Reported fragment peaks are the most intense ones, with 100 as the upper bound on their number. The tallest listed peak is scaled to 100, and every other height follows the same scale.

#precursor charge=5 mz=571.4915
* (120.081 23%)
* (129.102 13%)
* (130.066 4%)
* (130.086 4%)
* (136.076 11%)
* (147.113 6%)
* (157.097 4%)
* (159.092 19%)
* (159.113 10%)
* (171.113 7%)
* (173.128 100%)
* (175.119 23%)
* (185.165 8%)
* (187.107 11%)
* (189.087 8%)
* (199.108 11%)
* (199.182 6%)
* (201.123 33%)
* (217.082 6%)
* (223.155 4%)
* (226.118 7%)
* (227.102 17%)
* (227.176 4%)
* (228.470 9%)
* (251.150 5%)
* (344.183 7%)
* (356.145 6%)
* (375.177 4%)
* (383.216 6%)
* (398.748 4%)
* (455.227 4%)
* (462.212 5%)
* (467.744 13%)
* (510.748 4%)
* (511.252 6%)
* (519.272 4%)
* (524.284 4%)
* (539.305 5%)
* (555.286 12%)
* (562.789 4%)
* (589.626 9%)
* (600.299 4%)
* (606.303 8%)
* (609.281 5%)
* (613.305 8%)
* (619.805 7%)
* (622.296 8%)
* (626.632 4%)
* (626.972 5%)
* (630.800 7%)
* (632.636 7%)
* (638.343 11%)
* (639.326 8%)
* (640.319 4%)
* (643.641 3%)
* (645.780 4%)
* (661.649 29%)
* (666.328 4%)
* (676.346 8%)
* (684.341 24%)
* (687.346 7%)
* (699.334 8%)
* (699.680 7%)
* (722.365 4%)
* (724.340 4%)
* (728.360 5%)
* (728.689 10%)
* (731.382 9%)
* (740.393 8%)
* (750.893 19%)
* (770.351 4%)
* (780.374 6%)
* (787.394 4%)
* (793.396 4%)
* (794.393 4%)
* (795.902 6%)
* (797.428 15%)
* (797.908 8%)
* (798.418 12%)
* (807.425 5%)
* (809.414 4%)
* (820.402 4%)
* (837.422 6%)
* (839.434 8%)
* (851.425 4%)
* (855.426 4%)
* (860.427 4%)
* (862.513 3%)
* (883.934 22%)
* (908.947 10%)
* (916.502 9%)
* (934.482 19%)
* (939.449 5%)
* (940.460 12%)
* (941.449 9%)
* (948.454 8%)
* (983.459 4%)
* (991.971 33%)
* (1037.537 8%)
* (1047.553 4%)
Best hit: SLQQRPEPTPEEWDLIHIATEAHR
Confidence: 0.99
Modifications: none
Chemical formula: C125H193N37O40
Error: +0.2 ppm
Cleavages seen: 14 of 23
Protein's organism: Homo sapiens
Fragment annotation: a2 (173.128); b2 (201.123); y6 (684.341); y1 (175.119); immonium W (159.092); y8 (934.482); y7 (797.428); y8²⁺ (467.744); y11²⁺ (638.343); y15²⁺ (908.947); y12²⁺ (731.382); y15³⁺ (606.303); b9 (1037.537); b7 (839.434); y5 (613.305); y13²⁺ (795.902); int(PEE) (356.145); y3 (383.216); y14²⁺ (860.427); y9²⁺ (524.284); y14-H2O²⁺ (851.425); b9²⁺ (519.272); y13-NH3²⁺ (787.394); y6-H2O (666.328)

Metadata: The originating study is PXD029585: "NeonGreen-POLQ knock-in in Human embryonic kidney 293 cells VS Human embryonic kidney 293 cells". Source organism: Homo sapiens. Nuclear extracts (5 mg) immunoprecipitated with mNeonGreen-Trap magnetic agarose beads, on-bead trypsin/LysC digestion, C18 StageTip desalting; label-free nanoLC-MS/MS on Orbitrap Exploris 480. Recorded for this sample: strain: HEK-293T; material: nuclear extract; extract: mNeonGreen-Trap immunoprecipitation. Digestion protease: trypsin. The measurements used Orbitrap Exploris 480 as the mass spectrometer and HCD for fragmentation.